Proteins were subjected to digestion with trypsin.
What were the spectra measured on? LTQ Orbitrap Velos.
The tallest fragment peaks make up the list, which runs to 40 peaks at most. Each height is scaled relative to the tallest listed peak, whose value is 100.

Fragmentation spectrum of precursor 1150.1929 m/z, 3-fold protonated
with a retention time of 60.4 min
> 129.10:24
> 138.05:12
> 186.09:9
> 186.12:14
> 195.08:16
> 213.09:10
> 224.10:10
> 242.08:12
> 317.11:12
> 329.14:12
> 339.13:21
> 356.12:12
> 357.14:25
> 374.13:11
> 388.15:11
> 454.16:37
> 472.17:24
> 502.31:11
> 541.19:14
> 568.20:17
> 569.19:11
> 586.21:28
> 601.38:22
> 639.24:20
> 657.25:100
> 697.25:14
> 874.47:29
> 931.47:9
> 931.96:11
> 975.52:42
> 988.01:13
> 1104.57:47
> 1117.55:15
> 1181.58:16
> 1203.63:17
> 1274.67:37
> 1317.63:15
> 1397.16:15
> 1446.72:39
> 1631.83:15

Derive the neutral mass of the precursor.
3447.557 Da [(m/z − 1.00728) × 3].

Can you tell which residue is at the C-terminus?
Lysine (K)

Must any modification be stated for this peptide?
Yes. Present: cyclisation to pyroglutamate on the N-terminus.

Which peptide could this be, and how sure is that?
(pyro)-QTGSDNAGTGSGAGAGSDITEGKGDAVETGSEVRAAGK, 0.99

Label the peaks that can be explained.
502.31 = y5 | 601.38 = y6 | 874.47 = y9 | 975.52 = y10 | 1104.57 = y11 | 1203.63 = y12 | 1274.67 = y13 | 1446.72 = y15 | 1631.83 = y17 | 931.47 = y19(2+) | 988.01 = y20(2+) | 1117.55 = y23(2+) | 1181.58 = y25(2+) | 1317.63 = y29(2+) | 213.09 = b2 | 357.14 = b4 | 472.17 = b5 | 586.21 = b6 | 657.25 = b7 | 129.10 = y1-18 | 186.12 = y2-18 | 195.08 = b2-18 | 339.13 = b4-18 | 454.16 = b5-18 | 568.20 = b6-18 | 569.19 = b6-17 | 639.24 = b7-18 | 697.25 = b8-17 | 329.14 = a4 | 186.09 = NA internal | 317.11 = SDN internal | 374.13 = GSDN internal | 388.15 = SDNA internal

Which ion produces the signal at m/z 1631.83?
The peak at m/z 1631.83 is y17: the last 17 residues (GKGDAVETGSEVRAAGK), charge 1+.

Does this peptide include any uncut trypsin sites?
Yes: after K23 and R34 (2 in all).